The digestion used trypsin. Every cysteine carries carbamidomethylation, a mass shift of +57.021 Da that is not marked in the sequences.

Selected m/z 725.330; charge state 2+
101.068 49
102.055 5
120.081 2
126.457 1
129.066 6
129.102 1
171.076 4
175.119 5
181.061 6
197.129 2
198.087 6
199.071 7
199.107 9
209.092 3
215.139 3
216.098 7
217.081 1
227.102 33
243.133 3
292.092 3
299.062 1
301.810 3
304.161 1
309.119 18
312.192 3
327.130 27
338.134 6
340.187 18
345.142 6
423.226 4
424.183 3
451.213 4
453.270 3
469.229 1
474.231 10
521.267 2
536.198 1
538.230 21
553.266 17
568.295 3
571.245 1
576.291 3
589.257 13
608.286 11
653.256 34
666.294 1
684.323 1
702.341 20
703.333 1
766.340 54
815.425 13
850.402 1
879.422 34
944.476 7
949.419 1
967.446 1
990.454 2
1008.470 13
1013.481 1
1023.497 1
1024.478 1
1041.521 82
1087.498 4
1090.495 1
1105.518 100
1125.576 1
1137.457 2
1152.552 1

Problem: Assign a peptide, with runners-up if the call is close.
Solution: ESQPEIIDSM(ox)ER, probability 99%

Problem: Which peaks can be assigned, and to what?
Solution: 175.12 (y(1)) | 304.16 (y(2)) | 538.23 (y(4)) | 653.26 (y(5)) | 766.34 (y(6)) | 879.42 (y(7)) | 1008.47 (y(8)) | 1105.52 (y(9)) | 553.27 (y(9) 2+) | 217.08 (b(2)) | 345.14 (b(3)) | 571.25 (b(5)) | 684.32 (b(6)) | 474.23 (y(4)-CH4SO) | 589.26 (y(5)-CH4SO) | 702.34 (y(6)-CH4SO) | 815.43 (y(7)-CH4SO) | 990.45 (y(8)-H2O) | 1041.52 (y(9)-CH4SO) | 1087.50 (y(9)-H2O) | 521.27 (y(9)-CH4SO 2+) | 608.29 (y(10)-H2O 2+) | 199.07 (b(2)-H2O) | 327.13 (b(3)-H2O) | 424.18 (b(4)-H2O) | 102.06 (a(1)) | 198.09 (internal SQ-H2O) | 199.11 (internal PE-CO) | 209.09 (internal PE-H2O) | 215.14 (internal EI-CO) | 216.10 (internal SQ) | 227.10 (internal PE) | 243.13 (internal EI) | 340.19 (internal PEI) | 453.27 (internal PEII) | 568.30 (internal PEIID)